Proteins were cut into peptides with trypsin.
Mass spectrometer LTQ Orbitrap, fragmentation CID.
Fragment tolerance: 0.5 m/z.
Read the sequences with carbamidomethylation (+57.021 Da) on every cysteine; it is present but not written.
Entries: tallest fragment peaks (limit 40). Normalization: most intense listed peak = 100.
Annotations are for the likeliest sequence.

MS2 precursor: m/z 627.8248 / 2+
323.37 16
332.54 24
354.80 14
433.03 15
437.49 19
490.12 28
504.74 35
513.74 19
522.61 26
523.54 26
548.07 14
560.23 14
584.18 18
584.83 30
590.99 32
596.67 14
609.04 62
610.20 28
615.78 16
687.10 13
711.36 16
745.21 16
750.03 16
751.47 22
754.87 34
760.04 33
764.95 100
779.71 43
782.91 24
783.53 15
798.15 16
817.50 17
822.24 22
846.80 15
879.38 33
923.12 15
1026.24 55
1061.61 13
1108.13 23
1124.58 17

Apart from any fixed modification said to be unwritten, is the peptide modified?
Nope.

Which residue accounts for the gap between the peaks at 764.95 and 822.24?
With a residue mass of 57.02, glycine (G) matches the gap of 57.29.

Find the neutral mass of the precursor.
1253.635 Da, obtained as 2 × (m/z − 1.00728).

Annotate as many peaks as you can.
y(4)	433.03
y(5)	490.12
b(4) or y(9)-H2O++	504.74
y(9)++	513.74
y(7)	750.03
b(6)	764.95
b(7)	822.24
y(8)	879.38
b(8)	923.12
y(9)	1026.24
b(10)	1108.13

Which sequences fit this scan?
{"DIFEFIGTANK": "confident, 98%"}

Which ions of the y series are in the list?
y4, y5, y7, y8 and y9.